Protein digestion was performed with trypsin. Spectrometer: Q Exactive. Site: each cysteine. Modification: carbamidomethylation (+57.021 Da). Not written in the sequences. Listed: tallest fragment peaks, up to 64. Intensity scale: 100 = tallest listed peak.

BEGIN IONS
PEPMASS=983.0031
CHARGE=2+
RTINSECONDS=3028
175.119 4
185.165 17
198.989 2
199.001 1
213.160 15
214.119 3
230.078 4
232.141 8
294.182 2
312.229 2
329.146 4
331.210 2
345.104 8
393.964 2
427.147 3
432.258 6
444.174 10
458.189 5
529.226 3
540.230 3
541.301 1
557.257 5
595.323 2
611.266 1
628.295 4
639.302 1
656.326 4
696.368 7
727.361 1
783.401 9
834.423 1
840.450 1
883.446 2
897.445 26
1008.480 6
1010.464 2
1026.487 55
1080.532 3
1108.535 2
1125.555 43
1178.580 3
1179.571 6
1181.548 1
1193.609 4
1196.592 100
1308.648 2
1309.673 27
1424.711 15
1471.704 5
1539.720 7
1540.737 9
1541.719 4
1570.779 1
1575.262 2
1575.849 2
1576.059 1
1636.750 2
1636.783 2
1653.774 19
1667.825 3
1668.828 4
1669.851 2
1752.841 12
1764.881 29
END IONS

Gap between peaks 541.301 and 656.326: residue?
The residue mass of aspartate (D) is 115.027, which matches the gap of 115.025.

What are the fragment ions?
175.119 (y_1 +R) | 232.141 (y_2 +G) | 331.210 (y_3 +V) | 432.258 (y_4 +T) | 595.323 (y_5 +Y) | 696.368 (y_6 +T) | 783.401 (y_7 +S) | 897.445 (y_8 +N) | 1026.487 (y_9 +E) | 1125.555 (y_10 +V) | 1196.592 (y_11 +A) | 1309.673 (y_12 +I) | 1424.711 (y_13 +D) | 1539.720 (y_14 +D) | 1653.774 (y_15 +N) | 1752.841 (y_16 +V) | 213.160 (b_2 +VI) | 312.229 (b_3 +V) | 541.301 (b_5 +ND) | 656.326 (b_6 +D) | 840.450 (b_8 +IA) | 1008.480 (y_9-H2O) | 1108.535 (y_10-NH3) | 1178.580 (y_11-H2O) | 1179.571 (y_11-NH3) | 1636.750 (y_15-NH3) | 639.302 (b_6-NH3) | 185.165 (a_2) | 214.119 (int(VN)) | 230.078 (int(ND)) | 329.146 (int(VND)) | 345.104 (int(NDD)) | 444.174 (int(VNDD)) | 458.189 (int(NDDI))

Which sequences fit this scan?
VIVNDDIAVENSTYTVGR - 0.99

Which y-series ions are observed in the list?
y1, y2, y3, y4, y5, y6, y7, y8, y9, y10, y11, y12, y13, y14, y15 and y16.